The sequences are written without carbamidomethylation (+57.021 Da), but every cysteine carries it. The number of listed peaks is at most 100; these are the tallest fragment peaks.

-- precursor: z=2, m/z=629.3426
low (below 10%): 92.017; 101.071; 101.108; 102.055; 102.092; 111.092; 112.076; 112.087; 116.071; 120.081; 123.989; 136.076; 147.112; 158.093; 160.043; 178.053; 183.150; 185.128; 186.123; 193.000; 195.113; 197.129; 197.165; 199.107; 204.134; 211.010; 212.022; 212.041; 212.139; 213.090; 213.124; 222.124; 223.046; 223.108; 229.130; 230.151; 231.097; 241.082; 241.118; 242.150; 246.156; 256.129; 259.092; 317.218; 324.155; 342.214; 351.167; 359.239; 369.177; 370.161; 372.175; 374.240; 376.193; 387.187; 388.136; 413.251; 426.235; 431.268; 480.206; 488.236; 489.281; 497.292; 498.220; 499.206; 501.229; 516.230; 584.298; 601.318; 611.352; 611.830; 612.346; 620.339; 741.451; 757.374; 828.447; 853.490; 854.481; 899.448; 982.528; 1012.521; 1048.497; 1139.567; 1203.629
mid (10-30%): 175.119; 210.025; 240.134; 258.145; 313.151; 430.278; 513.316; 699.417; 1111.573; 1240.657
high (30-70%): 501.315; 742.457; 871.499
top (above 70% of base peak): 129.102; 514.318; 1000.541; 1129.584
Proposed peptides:
1. KEEELQAALAR (99%)
Theoretical neutral mass: 1256.6725 Da
Error: -1.4 ppm
Explained intensity: 53%
Bonds covered: 9 of 10
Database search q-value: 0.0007
Neutral mass: 1256.671 Da
Residues the ladder does not order: L5-Q6
Fragment annotation: Imm-Q = 101.07, a1 = 101.11, Imm-E = 102.06, Imm-R-NH3 = 112.09, y1-NH3 = 158.09, y1 = 175.12, internal AL = 185.13, y2-NH3 = 229.13, a2 = 230.15, internal EE-CO = 231.10, b2-H2O = 240.13, internal EE-H2O = 241.08, b2-NH3 = 241.12, internal LQ = 242.15, y2 = 246.16, b2 = 258.15, internal EE = 259.09, y3-NH3 = 342.21, y3 = 359.24, b3-H2O = 369.18, b3-NH3 = 370.16, internal EEL = 372.18, b3 = 387.19, internal EEE = 388.14, y4-NH3 = 413.25, y4 = 430.28, a4 = 488.24, b4-H2O = 498.22, b4-NH3 = 499.21, y5 = 501.32, b4 = 516.23, y6-NH3 = 612.35, parent-H2O++ = 620.34, y7 = 742.46, b6 = 757.37, y8-H2O = 853.49, y8-NH3 = 854.48, y8 = 871.50, b8 = 899.45, y9-H2O = 982.53, y9 = 1000.54, y10-H2O = 1111.57, y10 = 1129.58

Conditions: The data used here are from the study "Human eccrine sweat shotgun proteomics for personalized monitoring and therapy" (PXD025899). The sample under study is from Homo sapiens. Experimental condition: material: eccrine sweat; clinical group: healthy. The peptides come from proteins digested with trypsin. MS/MS acquired on Q Exactive Plus. The software merged each recognised isotope cluster into one peak at charge 1.